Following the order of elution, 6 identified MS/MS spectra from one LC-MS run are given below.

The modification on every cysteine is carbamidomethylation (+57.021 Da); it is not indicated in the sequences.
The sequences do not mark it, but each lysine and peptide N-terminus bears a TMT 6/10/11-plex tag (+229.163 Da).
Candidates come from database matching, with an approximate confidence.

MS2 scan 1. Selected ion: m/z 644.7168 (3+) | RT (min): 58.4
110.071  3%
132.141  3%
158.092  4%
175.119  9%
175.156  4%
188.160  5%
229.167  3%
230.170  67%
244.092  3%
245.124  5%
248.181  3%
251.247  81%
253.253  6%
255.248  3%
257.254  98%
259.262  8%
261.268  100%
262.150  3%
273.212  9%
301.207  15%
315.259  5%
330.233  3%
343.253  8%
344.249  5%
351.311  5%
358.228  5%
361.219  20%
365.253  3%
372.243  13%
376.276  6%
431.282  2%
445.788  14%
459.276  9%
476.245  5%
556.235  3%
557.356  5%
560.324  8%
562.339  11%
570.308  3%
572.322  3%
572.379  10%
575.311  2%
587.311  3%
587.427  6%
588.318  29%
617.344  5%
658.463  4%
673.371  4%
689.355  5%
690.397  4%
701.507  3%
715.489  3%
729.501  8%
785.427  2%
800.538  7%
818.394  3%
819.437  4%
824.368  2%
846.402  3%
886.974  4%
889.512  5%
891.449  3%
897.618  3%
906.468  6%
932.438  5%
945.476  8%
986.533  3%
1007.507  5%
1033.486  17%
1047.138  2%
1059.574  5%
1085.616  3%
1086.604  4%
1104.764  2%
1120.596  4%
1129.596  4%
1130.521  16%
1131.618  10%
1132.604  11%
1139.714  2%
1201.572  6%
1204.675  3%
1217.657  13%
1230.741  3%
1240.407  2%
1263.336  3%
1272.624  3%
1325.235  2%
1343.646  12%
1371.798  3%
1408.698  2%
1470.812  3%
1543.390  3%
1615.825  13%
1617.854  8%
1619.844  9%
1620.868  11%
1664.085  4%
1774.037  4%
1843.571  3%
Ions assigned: cleaved tag = 230.170; a1 = 330.233; b1 = 358.228; y1 = 376.276; b6^2 = 557.356; y3 = 562.339; y4-NH3 = 673.371; y4 = 690.397; b2 = 715.489; y5 = 819.437; y6 = 906.468; y7 = 1007.507; y8 = 1120.596; y9 = 1217.657
Putative peptide: QKPITSEQGEK
How sure: 0.90
Calculated mass: 1931.1296 Da | Bond coverage: 9 of 10 | Protein match: Cell division control protein 42 (MGAL_10B017043, A0A8B6BFM8)

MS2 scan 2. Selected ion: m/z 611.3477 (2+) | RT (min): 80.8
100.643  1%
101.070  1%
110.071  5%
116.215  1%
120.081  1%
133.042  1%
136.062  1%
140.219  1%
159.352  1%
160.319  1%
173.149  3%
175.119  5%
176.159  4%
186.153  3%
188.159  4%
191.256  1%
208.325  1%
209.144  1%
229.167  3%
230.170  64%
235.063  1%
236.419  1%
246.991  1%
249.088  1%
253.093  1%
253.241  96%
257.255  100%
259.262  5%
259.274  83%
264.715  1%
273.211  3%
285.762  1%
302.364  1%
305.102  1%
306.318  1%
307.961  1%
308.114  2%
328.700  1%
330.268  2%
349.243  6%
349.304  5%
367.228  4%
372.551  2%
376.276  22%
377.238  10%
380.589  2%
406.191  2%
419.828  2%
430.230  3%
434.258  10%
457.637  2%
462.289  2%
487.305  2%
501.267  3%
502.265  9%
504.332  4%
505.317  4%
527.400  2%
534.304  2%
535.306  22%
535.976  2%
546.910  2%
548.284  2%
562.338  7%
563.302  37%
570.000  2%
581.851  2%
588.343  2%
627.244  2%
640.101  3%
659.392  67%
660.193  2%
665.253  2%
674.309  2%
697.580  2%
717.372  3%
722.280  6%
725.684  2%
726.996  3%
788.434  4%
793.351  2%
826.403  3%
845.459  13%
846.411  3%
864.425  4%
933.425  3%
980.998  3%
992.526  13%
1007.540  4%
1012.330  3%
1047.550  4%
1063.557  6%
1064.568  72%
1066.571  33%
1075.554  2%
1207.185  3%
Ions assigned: immonium F = 120.081; cleaved tag = 230.170; a1 = 349.243; y1 = 376.276; b1 = 377.238; b2 = 434.258; y2-H2O = 487.305; y2 = 505.317; a3 = 535.306; y3 = 562.338; b3 = 563.302; y4 = 659.392; b5 = 717.372; y5 = 788.434; y6 = 845.459; b6 = 846.411
Putative peptide: FGEPGEK
How sure: 0.99
Calculated mass: 1220.6807 Da | Bond coverage: 6 of 6 | Protein match: Collagen, type IX, alpha (MGAL_10B012587, A0A8B6GDL1)

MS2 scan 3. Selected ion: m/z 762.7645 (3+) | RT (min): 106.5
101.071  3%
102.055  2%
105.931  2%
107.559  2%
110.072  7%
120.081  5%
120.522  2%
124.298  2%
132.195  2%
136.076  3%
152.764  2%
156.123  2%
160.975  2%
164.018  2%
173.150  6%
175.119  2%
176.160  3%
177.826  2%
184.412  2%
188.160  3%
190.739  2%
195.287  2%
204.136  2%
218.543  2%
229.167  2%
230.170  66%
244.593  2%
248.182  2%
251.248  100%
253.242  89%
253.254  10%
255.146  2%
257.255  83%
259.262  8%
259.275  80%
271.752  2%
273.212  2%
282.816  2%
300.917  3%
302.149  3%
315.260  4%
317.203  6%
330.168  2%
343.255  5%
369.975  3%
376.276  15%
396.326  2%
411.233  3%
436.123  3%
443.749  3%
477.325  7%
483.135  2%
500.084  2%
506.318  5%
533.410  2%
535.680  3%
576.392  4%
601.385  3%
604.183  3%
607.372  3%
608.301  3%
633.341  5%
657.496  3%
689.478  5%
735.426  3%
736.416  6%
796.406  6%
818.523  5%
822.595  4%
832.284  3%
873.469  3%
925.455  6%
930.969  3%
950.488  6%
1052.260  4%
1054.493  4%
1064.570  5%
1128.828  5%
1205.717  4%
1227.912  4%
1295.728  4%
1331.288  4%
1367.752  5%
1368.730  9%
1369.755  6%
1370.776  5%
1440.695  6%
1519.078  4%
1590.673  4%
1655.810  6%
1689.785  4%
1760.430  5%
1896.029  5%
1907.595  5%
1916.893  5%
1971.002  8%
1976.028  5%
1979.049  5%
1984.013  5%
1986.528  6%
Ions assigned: immonium E = 102.055; immonium Y = 136.076; cleaved tag = 230.170; b1 = 317.203; y1 = 376.276; y2 = 477.325; y3 = 576.392; b4 = 633.341; y4 = 689.478; b5 = 796.406; y5 = 818.523; b6 = 925.455; b7 = 1054.493
Putative peptide: STNTYEEGKELVTK
How sure: 0.90
Calculated mass: 2285.2723 Da | Bond coverage: 10 of 13 | Protein match: Lipocalin/cytosolic fatty-acid binding domain-containing protein (MGAL_10B080599, A0A8B6DQX4)

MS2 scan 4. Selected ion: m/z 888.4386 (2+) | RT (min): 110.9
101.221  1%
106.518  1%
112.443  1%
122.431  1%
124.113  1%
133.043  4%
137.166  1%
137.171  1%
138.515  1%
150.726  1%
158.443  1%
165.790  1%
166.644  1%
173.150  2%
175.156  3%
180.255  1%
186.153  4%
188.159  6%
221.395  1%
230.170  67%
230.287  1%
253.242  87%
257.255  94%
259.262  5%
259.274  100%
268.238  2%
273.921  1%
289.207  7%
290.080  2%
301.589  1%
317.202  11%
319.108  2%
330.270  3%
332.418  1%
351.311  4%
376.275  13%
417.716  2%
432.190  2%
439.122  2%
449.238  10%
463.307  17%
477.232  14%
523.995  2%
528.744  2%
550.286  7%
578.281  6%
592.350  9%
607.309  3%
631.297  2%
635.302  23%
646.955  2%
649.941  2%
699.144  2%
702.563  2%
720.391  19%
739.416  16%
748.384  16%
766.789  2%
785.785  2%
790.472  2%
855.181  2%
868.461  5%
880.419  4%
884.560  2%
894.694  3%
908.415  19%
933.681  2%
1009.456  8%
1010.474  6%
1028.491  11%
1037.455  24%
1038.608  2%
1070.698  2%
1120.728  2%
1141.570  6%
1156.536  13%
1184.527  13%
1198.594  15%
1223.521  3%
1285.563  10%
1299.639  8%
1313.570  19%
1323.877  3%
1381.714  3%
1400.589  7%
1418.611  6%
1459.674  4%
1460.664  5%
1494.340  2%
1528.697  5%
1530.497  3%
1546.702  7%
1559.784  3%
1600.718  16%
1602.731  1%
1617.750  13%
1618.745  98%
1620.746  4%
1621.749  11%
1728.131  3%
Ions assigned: immonium C(cam) = 133.043; cleaved tag = 230.170; a1 = 289.207; b1 = 317.202; CTG internal = 319.108; y1 = 376.275; CTGL internal = 432.190; a2 = 449.238; y2 = 463.307; b2 = 477.232; a3 = 550.286; b3 = 578.281; y3 = 592.350; a4 = 607.309; b4 = 635.302; a5 = 720.391; y4 = 739.416; b5 = 748.384; y5 = 868.461; a6 = 880.419; b6 = 908.415; a7 = 1009.456; y6-H2O = 1010.474; y6 = 1028.491; b7 = 1037.455; y7 = 1141.570; a8 = 1156.536; b8 = 1184.527; y8 = 1198.594; y9 = 1299.639; b9 = 1313.570; b10 = 1400.589; y10 = 1459.674
Putative peptide: SCTGLCEFESK
How sure: 0.99
Calculated mass: 1774.8636 Da | Bond coverage: 10 of 10

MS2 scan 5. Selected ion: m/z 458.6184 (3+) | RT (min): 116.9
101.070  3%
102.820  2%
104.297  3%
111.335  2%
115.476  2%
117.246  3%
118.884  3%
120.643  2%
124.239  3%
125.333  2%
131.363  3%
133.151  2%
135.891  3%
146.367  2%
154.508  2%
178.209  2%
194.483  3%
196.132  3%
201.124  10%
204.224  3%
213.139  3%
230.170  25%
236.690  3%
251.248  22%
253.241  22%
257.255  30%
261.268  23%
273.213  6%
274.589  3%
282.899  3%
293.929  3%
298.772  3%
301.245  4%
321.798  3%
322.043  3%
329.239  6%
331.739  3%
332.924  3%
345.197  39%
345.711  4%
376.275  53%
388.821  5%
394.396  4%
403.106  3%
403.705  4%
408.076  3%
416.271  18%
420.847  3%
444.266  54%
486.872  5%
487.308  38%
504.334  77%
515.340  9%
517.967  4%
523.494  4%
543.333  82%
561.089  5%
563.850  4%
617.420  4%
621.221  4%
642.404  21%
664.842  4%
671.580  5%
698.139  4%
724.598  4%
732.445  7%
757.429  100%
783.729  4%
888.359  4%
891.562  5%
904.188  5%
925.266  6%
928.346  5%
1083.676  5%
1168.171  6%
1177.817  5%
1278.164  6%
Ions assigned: immonium Q = 101.070; cleaved tag = 230.170; b1 = 345.197; y1 = 376.275; a2 = 416.271; b2 = 444.266; y2-NH3 = 487.308; y2 = 504.334; a3 = 515.340; b3 = 543.333; y3 = 617.420; b4 = 642.404; y4 = 732.445; b5 = 757.429
Putative peptide: DVVVDIQK
How sure: 0.99
Calculated mass: 1372.8332 Da | Bond coverage: 7 of 7 | Protein match: Nuclear migration protein nudC (MGAL_10B074680, A0A8B6GXZ3)

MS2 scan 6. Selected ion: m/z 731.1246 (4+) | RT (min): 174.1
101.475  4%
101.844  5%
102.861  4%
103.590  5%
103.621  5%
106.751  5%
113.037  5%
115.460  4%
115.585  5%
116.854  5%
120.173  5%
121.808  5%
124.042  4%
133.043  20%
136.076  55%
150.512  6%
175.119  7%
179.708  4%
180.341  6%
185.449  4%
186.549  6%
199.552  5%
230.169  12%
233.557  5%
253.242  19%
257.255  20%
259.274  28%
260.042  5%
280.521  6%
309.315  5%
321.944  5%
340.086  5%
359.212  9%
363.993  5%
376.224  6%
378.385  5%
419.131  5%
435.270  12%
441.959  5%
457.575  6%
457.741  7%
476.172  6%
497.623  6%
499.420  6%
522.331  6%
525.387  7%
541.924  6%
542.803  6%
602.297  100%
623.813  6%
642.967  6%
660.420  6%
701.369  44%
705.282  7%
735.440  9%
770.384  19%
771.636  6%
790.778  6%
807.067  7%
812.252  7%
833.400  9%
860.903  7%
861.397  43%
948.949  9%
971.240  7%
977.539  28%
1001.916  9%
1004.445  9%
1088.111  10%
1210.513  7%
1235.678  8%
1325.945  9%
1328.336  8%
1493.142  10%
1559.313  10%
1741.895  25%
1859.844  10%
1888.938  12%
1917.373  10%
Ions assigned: immonium C(cam) = 133.043; immonium Y = 136.076; y1 = 175.119; cleaved tag = 230.169; b1 = 359.212; y3 = 435.270; b4 = 602.297; y20^4 = 623.813; b5 = 701.369; a6 = 833.400; b6 = 861.397; y9 = 977.539; b9 = 1210.513
Putative peptide: EAGDVCYADVYKDGTGVVEFLR
How sure: 0.90
Calculated mass: 2920.4683 Da | Bond coverage: 9 of 21

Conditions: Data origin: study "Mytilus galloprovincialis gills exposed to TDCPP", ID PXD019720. The sample was sourced from Mytilus galloprovincialis. Conditions of this sample: run type: fraction series; material: gills; mixed conditions: control, solvent control (acetone) and TDCPP 10 µg/L at 7 and 28 days; extract: high pH reversed-phase peptide fraction; fraction: fraction 4. Digestion was done with trypsin. Instrument = LTQ Orbitrap Elite.